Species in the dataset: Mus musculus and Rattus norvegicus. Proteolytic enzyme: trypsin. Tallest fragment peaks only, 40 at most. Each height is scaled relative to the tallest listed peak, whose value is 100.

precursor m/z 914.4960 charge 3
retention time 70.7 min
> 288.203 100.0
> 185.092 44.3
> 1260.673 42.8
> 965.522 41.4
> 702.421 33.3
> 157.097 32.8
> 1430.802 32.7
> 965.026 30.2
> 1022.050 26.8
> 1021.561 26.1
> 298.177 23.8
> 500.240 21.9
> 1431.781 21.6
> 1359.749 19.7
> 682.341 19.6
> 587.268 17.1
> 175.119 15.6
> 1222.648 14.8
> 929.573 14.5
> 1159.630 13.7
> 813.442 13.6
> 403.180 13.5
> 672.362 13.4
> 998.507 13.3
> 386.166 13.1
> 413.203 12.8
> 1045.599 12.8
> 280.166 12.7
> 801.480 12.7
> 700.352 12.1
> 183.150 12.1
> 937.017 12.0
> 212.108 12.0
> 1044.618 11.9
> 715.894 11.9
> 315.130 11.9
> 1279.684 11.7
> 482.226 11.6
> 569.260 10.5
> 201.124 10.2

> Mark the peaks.
m/z 288.203: y2
m/z 185.092: b2
m/z 1260.673: y11
m/z 965.522: y18++ isotope
m/z 702.421: y6
m/z 157.097: a2
m/z 1430.802: y13
m/z 965.026: y18++
m/z 1021.561: y19++
m/z 298.177: b3
m/z 500.240: b5
m/z 1359.749: y12
m/z 682.341: b7-H2O
m/z 587.268: b6
m/z 175.119: y1
m/z 1222.648: y23++
m/z 929.573: y8
m/z 1159.630: y10
m/z 813.442: b8
m/z 403.180: int(LSDS)
m/z 386.166: int(GEQA)
m/z 413.203: int(PLSD)
m/z 280.166: b3-H2O
m/z 801.480: y7
m/z 700.352: b7
m/z 1044.618: y9
m/z 715.894: y13++
m/z 315.130: int(GEQ)
m/z 482.226: b5-H2O
m/z 569.260: b6-H2O
m/z 201.124: int(LS)

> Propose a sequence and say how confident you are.
SPLSDSILGEQALAVTDDKVSVLDLR
Confidence: 90%
Not ruled out: -